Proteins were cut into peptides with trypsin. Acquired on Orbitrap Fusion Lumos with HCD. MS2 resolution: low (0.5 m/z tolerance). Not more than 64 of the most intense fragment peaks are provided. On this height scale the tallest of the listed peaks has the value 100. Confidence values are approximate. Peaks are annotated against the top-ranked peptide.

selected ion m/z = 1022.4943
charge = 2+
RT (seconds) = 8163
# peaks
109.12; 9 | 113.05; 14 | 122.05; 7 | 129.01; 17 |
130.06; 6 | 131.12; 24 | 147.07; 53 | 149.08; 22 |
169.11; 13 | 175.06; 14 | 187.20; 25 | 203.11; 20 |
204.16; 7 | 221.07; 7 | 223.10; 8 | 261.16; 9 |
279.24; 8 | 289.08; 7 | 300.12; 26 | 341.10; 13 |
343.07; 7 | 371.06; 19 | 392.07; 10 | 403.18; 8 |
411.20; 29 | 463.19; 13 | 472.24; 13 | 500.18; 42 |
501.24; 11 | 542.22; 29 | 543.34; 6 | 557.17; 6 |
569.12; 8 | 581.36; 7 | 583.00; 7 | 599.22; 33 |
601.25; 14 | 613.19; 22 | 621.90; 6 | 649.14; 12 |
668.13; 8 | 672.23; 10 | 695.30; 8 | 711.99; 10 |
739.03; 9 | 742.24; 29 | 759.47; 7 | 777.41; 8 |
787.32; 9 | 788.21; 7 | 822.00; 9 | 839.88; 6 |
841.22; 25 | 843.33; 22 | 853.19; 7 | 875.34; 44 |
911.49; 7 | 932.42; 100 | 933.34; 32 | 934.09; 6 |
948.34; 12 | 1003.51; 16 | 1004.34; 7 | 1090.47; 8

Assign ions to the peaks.
175.06 [y1 +R]; 392.07 [y3 +GC(+57.02)]; 463.19 [y4 +A]; 649.14 [y6 +SV]; 875.34 [y8 +PE]; 932.42 [y9 +G]; 1003.51 [y10 +A]; 1090.47 [y11 +S]; 411.20 [b4]; 542.22 [b5 +M]; 613.19 [b6 +A]; 742.24 [b7 +E]; 841.22 [b8 +V]; 543.34 [b5 M+1]; 933.34 [y9 M+1]; 1004.34 [y10 M+1]

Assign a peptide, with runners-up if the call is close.
(+42.01)-VTPAMAEVLSAGPESVAGC(+57.02)R, probability 0.99

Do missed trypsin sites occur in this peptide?
None were missed.

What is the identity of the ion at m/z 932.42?
The peak at m/z 932.42 comes from y9, that is, the last 9 residues (GPESVAGCR), charge 1+.

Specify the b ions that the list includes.
b4, b5, b6, b7 and b8.

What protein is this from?
Exosome complex component RRP40 (Exosc3, A0A1S6GWI6), residues 2 to 21.